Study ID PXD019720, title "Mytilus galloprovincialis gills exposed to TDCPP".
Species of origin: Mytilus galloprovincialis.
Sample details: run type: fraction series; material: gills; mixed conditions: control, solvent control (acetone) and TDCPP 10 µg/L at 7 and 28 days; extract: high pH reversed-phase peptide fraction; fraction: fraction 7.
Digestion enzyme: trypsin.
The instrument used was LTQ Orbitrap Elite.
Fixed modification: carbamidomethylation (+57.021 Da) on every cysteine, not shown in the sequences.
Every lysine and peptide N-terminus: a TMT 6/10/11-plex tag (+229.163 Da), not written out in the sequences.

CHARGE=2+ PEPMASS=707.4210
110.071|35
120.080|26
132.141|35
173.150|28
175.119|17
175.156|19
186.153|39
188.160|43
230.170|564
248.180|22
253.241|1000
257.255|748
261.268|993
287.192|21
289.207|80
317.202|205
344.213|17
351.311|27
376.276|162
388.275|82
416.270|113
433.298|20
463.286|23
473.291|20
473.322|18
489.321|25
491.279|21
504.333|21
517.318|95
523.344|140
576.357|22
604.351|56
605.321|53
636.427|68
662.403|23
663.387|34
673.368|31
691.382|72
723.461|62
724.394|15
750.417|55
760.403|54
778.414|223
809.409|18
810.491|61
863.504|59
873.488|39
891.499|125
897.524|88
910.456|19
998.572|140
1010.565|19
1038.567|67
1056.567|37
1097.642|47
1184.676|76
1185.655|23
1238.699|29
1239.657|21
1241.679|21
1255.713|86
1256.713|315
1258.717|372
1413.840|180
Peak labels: 376.276 is y1, 523.344 is y2, 636.427 is y3, 723.461 is y4, 810.491 is y5, 897.524 is y6, 998.572 is y7, 1097.642 is y8, 317.202 is b1, 416.270 is b2, 517.318 is b3, 604.351 is b4, 691.382 is b5, 778.414 is b6, 891.499 is b7, 1038.567 is b8, 491.279 is y7-NH3²⁺, 673.368 is b5-H2O, 760.403 is b6-H2O, 873.488 is b7-H2O, 289.207 is a1, 388.275 is a2, 489.321 is a3, 576.357 is a4, 663.387 is a5, 750.417 is a6, 863.504 is a7, 1010.565 is a8, 1413.840 is precursor, 120.080 is imm. F, 230.170 is tag ion
ID: SVTSSSLFK
Probability: 0.99
PTMs: only the fixed ones | Precursor mass error: -0.4 ppm | Matched intensity: 41% | Cleavages seen: 8 of 8 | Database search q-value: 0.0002 | From protein: VWFA domain-containing protein (MGAL_10B022924, A0A8B6HIP6) | Species: Mytilus galloprovincialis | Measured neutral mass: 1412.827 Da | Order not shown by the fragments: none